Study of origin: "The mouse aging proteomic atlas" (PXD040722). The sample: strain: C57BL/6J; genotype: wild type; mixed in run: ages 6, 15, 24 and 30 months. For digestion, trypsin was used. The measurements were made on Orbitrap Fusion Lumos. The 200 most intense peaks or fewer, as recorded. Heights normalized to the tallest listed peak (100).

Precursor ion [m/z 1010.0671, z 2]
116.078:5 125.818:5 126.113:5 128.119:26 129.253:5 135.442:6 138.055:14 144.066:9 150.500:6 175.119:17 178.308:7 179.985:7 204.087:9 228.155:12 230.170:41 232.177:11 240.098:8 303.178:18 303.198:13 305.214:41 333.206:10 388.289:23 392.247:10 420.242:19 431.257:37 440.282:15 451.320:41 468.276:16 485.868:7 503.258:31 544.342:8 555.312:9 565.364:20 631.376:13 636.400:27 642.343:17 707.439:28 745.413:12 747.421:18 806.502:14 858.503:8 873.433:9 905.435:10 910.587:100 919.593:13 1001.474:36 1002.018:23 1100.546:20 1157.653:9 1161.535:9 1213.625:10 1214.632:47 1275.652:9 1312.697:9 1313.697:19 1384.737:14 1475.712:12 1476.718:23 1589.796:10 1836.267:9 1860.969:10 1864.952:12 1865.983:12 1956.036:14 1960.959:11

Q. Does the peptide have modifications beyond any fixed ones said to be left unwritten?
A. Yes, a TMTpro tag on the N-terminus and a TMTpro tag on K13.

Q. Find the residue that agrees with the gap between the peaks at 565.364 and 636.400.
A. The observed gap, 71.036, agrees with the residue mass of alanine (A), 71.037.

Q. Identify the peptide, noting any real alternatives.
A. (tmtpro)-YSSTEEVLVAANK(tmtpro)
Estimated confidence: firm

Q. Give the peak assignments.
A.
mz,ion
451.320,y1
565.364,y2
636.400,y3
707.439,y4
806.502,y5
919.593,y6
468.276,b1
555.312,b2
642.343,b3
1001.474,b6
1100.546,b7
1213.625,b8
1312.697,b9
440.282,a1
305.214,cleaved tag